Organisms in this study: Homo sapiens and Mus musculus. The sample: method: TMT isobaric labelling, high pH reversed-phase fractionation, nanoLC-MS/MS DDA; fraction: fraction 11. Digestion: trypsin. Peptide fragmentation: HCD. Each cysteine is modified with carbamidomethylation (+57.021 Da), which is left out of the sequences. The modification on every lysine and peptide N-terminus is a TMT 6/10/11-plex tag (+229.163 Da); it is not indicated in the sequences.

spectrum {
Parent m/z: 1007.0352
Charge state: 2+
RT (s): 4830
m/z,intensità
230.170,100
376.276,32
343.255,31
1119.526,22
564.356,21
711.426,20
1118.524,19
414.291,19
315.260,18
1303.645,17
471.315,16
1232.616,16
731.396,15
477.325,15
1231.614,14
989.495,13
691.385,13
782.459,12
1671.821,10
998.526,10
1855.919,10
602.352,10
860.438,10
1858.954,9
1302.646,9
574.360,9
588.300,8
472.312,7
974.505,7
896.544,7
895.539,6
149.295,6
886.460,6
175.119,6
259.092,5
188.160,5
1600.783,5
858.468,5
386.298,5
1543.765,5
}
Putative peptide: LAGMEEEELAFSTK, 0.99
Monoisotopic mass: 2012.0542 Da
Error: +0.8 ppm
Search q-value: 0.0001
Order taken from the database: none
Peak identities:
tag ion	230.170
int. EE	259.092
a1	315.260
b1	343.255
y1	376.276
a2	386.298
b2	414.291
b3	471.315
y2	477.325
y3	564.356
a4	574.360
b4	602.352
y4	711.426
b5	731.396
y5	782.459
b6	860.438
y6	895.539
y6 isotope	896.544
precursor-NH3++	998.526
b8	1118.524
b8 isotope	1119.526
b9	1231.614
b9 isotope	1232.616
b10	1302.646